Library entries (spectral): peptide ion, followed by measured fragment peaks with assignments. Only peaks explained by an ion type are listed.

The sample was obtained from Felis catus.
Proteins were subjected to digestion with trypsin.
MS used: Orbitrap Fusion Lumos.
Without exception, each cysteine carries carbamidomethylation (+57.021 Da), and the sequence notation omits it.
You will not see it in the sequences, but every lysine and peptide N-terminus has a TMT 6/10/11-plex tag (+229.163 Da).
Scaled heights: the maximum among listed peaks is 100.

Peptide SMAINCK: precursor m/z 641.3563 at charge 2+
m/z 230.170; ab 100; annotation tag ion | m/z 317.202; ab 30; annotation b1 | m/z 376.275; ab 59; annotation y1 | m/z 420.248; ab 12; annotation a2 | m/z 448.243; ab 20; annotation b2
m/z 536.305; ab 41; annotation y2 | m/z 632.844; ab 21; annotation prec-NH3 2+ | m/z 633.323; ab 22; annotation y3-NH3 | m/z 718.415; ab 18; annotation a5 | m/z 746.406; ab 26; annotation b5
m/z 834.469; ab 24; annotation y5 | m/z 906.437; ab 25; annotation b6 | m/z 965.507; ab 23; annotation y6
Match probability: 95%

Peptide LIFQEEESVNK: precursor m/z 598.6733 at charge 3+
m/z 101.071; ab 6; annotation Imm-Q | m/z 102.055; ab 21; annotation Imm-E | m/z 120.080; ab 17; annotation Imm-F | m/z 230.170; ab 40; annotation tag ion | m/z 231.097; ab 3; annotation internal EE-CO
m/z 241.082; ab 18; annotation internal EE-H2O | m/z 259.092; ab 7; annotation internal EE | m/z 276.133; ab 5; annotation internal FQ | m/z 315.259; ab 8; annotation a1 | m/z 343.254; ab 27; annotation b1
m/z 376.275; ab 43; annotation y1 | m/z 428.343; ab 5; annotation a2 | m/z 456.338; ab 55; annotation b2 | m/z 473.291; ab 11; annotation y2-NH3 | m/z 490.318; ab 100; annotation y2
m/z 571.373; ab 5; annotation y3-H2O | m/z 575.412; ab 4; annotation a3 | m/z 589.387; ab 22; annotation y3 | m/z 603.406; ab 55; annotation b3 | m/z 676.418; ab 38; annotation y4
m/z 731.465; ab 50; annotation b4 | m/z 787.451; ab 7; annotation y5-H2O | m/z 805.460; ab 14; annotation y5 | m/z 832.510; ab 9; annotation a5 | m/z 860.507; ab 46; annotation b5
m/z 934.497; ab 5; annotation y6 | m/z 961.548; ab 6; annotation a6 | m/z 989.550; ab 26; annotation b6 | m/z 1118.591; ab 9; annotation b7 | m/z 1187.615; ab 18; annotation b8-H2O
Match probability: 99%

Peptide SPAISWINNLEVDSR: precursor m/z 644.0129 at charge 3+
m/z 159.091; ab 90; annotation Imm-W | m/z 175.119; ab 23; annotation y1 | m/z 230.170; ab 68; annotation tag ion | m/z 262.151; ab 50; annotation y2 | m/z 485.290; ab 72; annotation b3
m/z 598.376; ab 62; annotation b4 | m/z 605.287; ab 38; annotation y5 | m/z 667.397; ab 63; annotation b5-H2O | m/z 685.408; ab 100; annotation b5 | m/z 853.480; ab 33; annotation b6-H2O
m/z 871.487; ab 58; annotation b6 | m/z 946.457; ab 68; annotation y8 | m/z 1059.542; ab 31; annotation y9
Match probability: 99%

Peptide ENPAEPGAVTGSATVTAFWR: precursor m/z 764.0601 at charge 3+
m/z 120.081; ab 14; annotation Imm-F | m/z 155.081; ab 15; annotation internal PG | m/z 159.091; ab 7; annotation Imm-W | m/z 175.119; ab 13; annotation y1 | m/z 212.101; ab 4; annotation internal NP
m/z 226.118; ab 24; annotation internal PGA | m/z 230.170; ab 30; annotation tag ion | m/z 325.189; ab 10; annotation internal PGAV | m/z 359.212; ab 6; annotation b1 | m/z 473.256; ab 26; annotation b2
m/z 570.308; ab 6; annotation b3 | m/z 579.301; ab 8; annotation y4 | m/z 613.351; ab 9; annotation a4 | m/z 641.346; ab 27; annotation b4 | m/z 680.353; ab 17; annotation y5
m/z 742.392; ab 13; annotation a5 | m/z 770.389; ab 100; annotation b5 | m/z 779.421; ab 12; annotation y6 | m/z 880.467; ab 23; annotation y7 | m/z 924.467; ab 11; annotation b7
m/z 951.507; ab 15; annotation y8 | m/z 995.500; ab 26; annotation b8 | m/z 1038.537; ab 11; annotation y9 | m/z 1066.578; ab 6; annotation a9 | m/z 1094.572; ab 8; annotation b9
m/z 1095.559; ab 38; annotation y10 | m/z 1178.598; ab 8; annotation b10-NH3 | m/z 1196.604; ab 36; annotation y11 | m/z 1295.672; ab 11; annotation y12
Match probability: 99%